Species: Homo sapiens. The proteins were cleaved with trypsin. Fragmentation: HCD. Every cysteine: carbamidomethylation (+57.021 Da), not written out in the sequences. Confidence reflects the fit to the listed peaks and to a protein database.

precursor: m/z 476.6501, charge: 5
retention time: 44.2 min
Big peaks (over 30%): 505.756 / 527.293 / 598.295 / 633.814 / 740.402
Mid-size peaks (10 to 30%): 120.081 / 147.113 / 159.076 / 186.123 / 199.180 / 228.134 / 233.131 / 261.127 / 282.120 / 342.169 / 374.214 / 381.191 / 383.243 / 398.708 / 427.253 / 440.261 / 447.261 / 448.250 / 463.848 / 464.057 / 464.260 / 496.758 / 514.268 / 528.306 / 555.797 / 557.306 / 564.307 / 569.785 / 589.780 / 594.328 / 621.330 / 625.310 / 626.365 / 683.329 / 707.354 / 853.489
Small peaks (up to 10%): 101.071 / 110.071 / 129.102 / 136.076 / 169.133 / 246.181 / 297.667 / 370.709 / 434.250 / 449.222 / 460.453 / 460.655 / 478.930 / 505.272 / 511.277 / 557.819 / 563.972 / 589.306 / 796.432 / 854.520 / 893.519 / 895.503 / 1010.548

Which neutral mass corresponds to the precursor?
With 1.00728 as the proton mass, (m/z − 1.00728) × 5 = 2378.214 Da.

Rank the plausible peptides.
EYRPHLVDQGAM[Oxidation]LLNVSGHVK 99%

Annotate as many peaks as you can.
m/z 101.071: immonium Q
m/z 110.071: immonium H
m/z 129.102: y(1)-H2O
m/z 136.076: immonium Y
m/z 147.113: y(1)
m/z 228.134: int LN
m/z 233.131: int M[Oxidation]L-CO
m/z 246.181: y(2)
m/z 261.127: int M[Oxidation]L
m/z 282.120: int SGH
m/z 342.169: b(5)^2
m/z 370.709: y(7)^2
m/z 381.191: int VSGH
m/z 383.243: y(3)
m/z 398.708: b(6)^2
m/z 427.253: y(8)^2
m/z 440.261: y(4)
m/z 448.250: b(7)^2
m/z 449.222: b(3)
m/z 463.848: prec-CH4SO^5
m/z 496.758: b(8)-H2O^2
m/z 505.756: b(8)^2
m/z 527.293: y(5)
m/z 557.306: y(10)^2
m/z 569.785: b(9)^2
m/z 589.780: b(10)-NH3^2
m/z 598.295: b(10)^2
m/z 621.330: y(12)^2
m/z 625.310: b(11)-NH3^2
m/z 626.365: y(6)
m/z 633.814: b(11)^2
m/z 683.329: b(5)
m/z 740.402: y(7)
m/z 853.489: y(8)

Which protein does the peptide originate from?
Protein-glutamine gamma-glutamyltransferase K (TGM1, P22735), residues 654 to 674.

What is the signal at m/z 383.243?
That peak, m/z 383.243, is y(3): the last 3 residues (HVK), charge 1+.

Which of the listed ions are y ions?
y1, y2, y3, y4, y5, y6, y7, y8, y10 and y12.